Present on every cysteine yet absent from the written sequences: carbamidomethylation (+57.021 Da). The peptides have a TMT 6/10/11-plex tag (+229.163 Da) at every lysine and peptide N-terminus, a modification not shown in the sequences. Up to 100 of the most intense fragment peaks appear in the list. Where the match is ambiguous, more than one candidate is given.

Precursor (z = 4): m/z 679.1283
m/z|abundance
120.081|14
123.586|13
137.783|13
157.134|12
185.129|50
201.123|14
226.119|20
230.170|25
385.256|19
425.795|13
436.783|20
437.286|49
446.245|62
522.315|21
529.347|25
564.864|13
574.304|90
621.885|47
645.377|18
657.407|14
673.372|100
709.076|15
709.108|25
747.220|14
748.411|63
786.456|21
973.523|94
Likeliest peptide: no confident match

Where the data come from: The sample was obtained from Mus musculus. Sample conditions: material: liver. Protease: trypsin. The instrument was Q Exactive HF.